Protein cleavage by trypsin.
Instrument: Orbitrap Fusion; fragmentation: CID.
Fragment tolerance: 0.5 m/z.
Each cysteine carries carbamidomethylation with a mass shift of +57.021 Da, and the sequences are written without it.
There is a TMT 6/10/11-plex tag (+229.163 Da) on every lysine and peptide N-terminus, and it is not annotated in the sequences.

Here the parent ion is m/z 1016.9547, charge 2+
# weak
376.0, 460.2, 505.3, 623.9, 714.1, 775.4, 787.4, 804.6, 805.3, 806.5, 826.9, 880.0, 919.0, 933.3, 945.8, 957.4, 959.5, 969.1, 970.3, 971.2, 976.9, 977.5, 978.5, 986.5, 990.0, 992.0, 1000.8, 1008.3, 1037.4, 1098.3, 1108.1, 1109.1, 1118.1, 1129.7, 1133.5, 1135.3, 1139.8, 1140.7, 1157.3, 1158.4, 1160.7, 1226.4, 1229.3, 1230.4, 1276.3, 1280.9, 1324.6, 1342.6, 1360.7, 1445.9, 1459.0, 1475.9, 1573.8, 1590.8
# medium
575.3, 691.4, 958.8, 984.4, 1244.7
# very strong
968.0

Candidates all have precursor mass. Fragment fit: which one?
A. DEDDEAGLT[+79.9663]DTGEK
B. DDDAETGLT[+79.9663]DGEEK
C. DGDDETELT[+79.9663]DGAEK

It's B: DDDAETGLT[+79.9663]DGEEK.

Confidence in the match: very likely, 95%
Annotated peaks:
m/z 968.0: precursor-98^2
m/z 691.4: y4
m/z 575.3: b3
m/z 1244.7: b10-98
m/z 1342.6: b10
m/z 1129.7: b9-98
m/z 806.5: y5
m/z 1360.7: y11-98
m/z 460.2: b2
m/z 775.4: b5
m/z 505.3: y2
m/z 1160.7: y9-98
m/z 1590.8: y13-98